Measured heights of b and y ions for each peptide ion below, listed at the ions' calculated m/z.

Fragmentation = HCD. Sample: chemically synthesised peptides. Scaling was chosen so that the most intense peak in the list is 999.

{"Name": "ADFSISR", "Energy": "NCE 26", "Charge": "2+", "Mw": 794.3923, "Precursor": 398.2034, "mz": [175.119, 187.071, 262.151, 305.171, 334.140, 375.235, 421.172, 462.267, 609.336, 724.362], "I": [70, 330, 190, 170, 40, 460, 20, 999, 939, 230], "ann": ["y1", "b2", "y2", "y5²⁺", "b3", "y3", "b4", "y4", "y5", "y6"]}

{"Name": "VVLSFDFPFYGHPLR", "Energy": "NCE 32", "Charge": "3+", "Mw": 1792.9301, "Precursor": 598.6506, "mz": [175.119, 199.144, 288.203, 312.228, 371.703, 385.256, 399.260, 445.238, 493.764, 522.315, 567.298, 579.336, 624.812, 698.346, 741.862, 742.399, 798.404, 889.468, 986.521, 1133.589, 1248.616, 1395.684, 1482.716], "I": [70, 549, 10, 40, 20, 300, 20, 30, 490, 90, 220, 280, 60, 60, 80, 280, 60, 190, 999, 110, 80, 10, 10], "ann": ["y1", "b2", "y2", "b3", "y6²⁺", "y3", "b4", "y7²⁺", "y8²⁺", "y4", "y9²⁺", "y5", "y10²⁺", "y11²⁺", "y12²⁺", "y6", "y13²⁺", "y7", "y8", "y9", "y10", "y11", "y12"]}

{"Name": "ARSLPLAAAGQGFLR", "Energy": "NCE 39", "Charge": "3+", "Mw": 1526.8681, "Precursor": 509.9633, "mz": [158.092, 175.119, 228.146, 263.161, 288.203, 315.178, 319.703, 355.221, 390.740, 428.262, 435.271, 492.293, 525.314, 620.352, 638.398, 677.373, 709.436, 748.410, 780.473, 819.447, 851.510, 890.484, 908.531, 1003.568], "I": [60, 360, 40, 310, 120, 70, 40, 210, 80, 709, 80, 539, 50, 190, 789, 999, 839, 529, 290, 350, 20, 180, 20, 20], "ann": ["b3²⁺", "y1", "b2", "b5²⁺", "y2", "b3", "b6²⁺", "b7²⁺", "b8²⁺", "b4", "y3", "y4", "b5", "y5", "b6", "y6", "b7", "y7", "b8", "y8", "b9", "y9", "b10", "y10"]}

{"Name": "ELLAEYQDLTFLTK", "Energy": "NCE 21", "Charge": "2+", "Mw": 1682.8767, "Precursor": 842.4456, "mz": [147.113, 243.134, 248.160, 356.218, 361.245, 427.255, 508.313, 556.298, 564.800, 609.361, 629.322, 664.840, 719.361, 721.382, 722.445, 777.924, 837.472, 847.420, 962.447, 965.530, 1075.531, 1128.594, 1176.578, 1257.636, 1323.647, 1328.673, 1436.731, 1441.757, 1537.778], "I": [120, 729, 340, 539, 270, 310, 300, 380, 40, 280, 60, 140, 190, 699, 120, 40, 390, 90, 60, 559, 80, 999, 70, 729, 30, 739, 50, 160, 30], "ann": ["y1", "b2", "y2", "b3", "y3", "b4", "y4", "b5", "y9²⁺", "y5", "y10²⁺", "y11²⁺", "b6", "y12²⁺", "y6", "y13²⁺", "y7", "b7", "b8", "y8", "b9", "y9", "b10", "y10", "b11", "y11", "b12", "y12", "b13"]}

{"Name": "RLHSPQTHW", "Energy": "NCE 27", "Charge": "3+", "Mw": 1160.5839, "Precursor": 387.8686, "mz": [204.129, 205.097, 247.645, 270.192, 286.135, 334.661, 342.156, 360.201, 378.177, 407.251, 410.725, 443.204, 446.707, 479.254, 494.283, 571.262, 668.315, 719.395, 755.347, 820.442], "I": [769, 400, 539, 200, 10, 869, 270, 180, 170, 999, 80, 240, 30, 160, 420, 170, 769, 120, 110, 250], "ann": ["b3²⁺", "y1", "b4²⁺", "b2", "y4²⁺", "y5²⁺", "y2", "b6²⁺", "y6²⁺", "b3", "b7²⁺", "y3", "y7²⁺", "b8²⁺", "b4", "y4", "y5", "b6", "y6", "b7"]}

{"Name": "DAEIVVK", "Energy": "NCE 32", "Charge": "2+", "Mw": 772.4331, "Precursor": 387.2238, "mz": [147.113, 187.071, 246.181, 316.114, 345.250, 429.198, 458.334, 528.266, 587.376, 658.413], "I": [999, 559, 829, 240, 400, 50, 380, 10, 440, 60], "ann": ["y1", "b2", "y2", "b3", "y3", "b4", "y4", "b5", "y5", "y6"]}

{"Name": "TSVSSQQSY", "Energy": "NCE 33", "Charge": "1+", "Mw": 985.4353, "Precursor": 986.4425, "mz": [182.081, 189.087, 269.113, 288.155, 375.187, 397.172, 590.278, 718.337], "I": [854, 527, 999, 636, 926, 690, 726, 563], "ann": ["y1", "b2", "y2", "b3", "b4", "y3", "b6", "b7"]}

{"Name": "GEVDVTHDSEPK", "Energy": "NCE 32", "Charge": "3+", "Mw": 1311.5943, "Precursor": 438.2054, "mz": [147.113, 187.071, 187.108, 244.166, 286.140, 356.667, 373.208, 407.190, 456.725, 460.240, 514.238, 563.772, 575.267, 712.326, 813.374, 912.442, 1027.469], "I": [140, 529, 360, 999, 20, 230, 10, 370, 160, 160, 370, 180, 210, 250, 270, 70, 60], "ann": ["y1", "b2", "y3²⁺", "y2", "b3", "y6²⁺", "y3", "y7²⁺", "y8²⁺", "y4", "y9²⁺", "y10²⁺", "y5", "y6", "y7", "y8", "y9"]}

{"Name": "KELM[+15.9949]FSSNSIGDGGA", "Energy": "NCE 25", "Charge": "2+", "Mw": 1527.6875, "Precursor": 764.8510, "mz": [147.076, 204.098, 258.145, 319.125, 371.229, 376.146, 489.230, 518.264, 520.740, 576.262, 577.282, 663.306, 665.333, 690.305, 691.816, 720.327, 752.365, 777.337, 839.397, 864.369, 953.440, 1011.438, 1040.472, 1153.556, 1210.577, 1325.604], "I": [130, 310, 30, 240, 130, 999, 240, 230, 160, 120, 50, 170, 240, 70, 150, 140, 140, 60, 70, 80, 190, 60, 400, 819, 190, 130], "ann": ["y2", "y3", "b2", "y4", "b3", "y5", "y6", "b4", "b9²⁺", "y7", "b10²⁺", "b12²⁺", "b5", "y8", "b13²⁺", "b14²⁺", "b6", "y9", "b7", "y10", "b8", "y11", "b9", "b10", "b11", "b12"]}

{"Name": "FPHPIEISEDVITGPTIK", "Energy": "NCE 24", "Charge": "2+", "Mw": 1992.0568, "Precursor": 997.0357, "mz": [245.128, 382.187, 458.297, 515.319, 616.366, 721.367, 729.451, 806.446, 828.519, 834.451, 874.975, 923.501, 923.983, 943.546, 1159.620, 1272.705, 1377.705, 1401.747, 1514.831, 1611.884], "I": [10, 170, 20, 40, 40, 10, 10, 50, 20, 20, 999, 20, 30, 10, 30, 20, 10, 20, 30, 90], "ann": ["b2", "b3", "y4", "y5", "y6", "b6", "y7", "y15²⁺", "y8", "b7", "y16²⁺", "y17²⁺", "b17²⁺", "y9", "y11", "y12", "b12", "y13", "y14", "y15"]}

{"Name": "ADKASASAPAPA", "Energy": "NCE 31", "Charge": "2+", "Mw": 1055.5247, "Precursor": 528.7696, "mz": [187.108, 258.145, 355.198, 386.203, 473.235, 544.273, 631.305, 702.342, 799.394, 870.432], "I": [999, 30, 50, 30, 30, 40, 30, 130, 40, 160], "ann": ["y2", "y3", "y4", "b4", "b5", "b6", "b7", "b8", "b9", "b10"]}

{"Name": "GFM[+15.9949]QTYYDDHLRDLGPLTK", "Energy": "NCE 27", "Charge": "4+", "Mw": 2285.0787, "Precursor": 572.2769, "mz": [147.113, 205.097, 248.160, 352.133, 383.896, 422.238, 450.269, 458.297, 460.581, 480.191, 506.811, 514.935, 569.290, 575.341, 581.239, 602.972, 628.403, 632.854, 645.658, 680.316, 690.367, 694.670, 744.302, 771.899, 853.431, 903.955, 967.984], "I": [85, 366, 61, 158, 61, 122, 12, 24, 37, 24, 49, 146, 207, 195, 85, 231, 49, 171, 171, 24, 378, 999, 12, 609, 268, 317, 12], "ann": ["y1", "b2", "y2", "b3", "y10³⁺", "y11³⁺", "y8²⁺", "y4", "y12³⁺", "b4", "y9²⁺", "y13³⁺", "y14³⁺", "y10²⁺", "b5", "y15³⁺", "y6", "y11²⁺", "y16³⁺", "b17³⁺", "y12²⁺", "y17³⁺", "b6", "y13²⁺", "y14²⁺", "y15²⁺", "y16²⁺"]}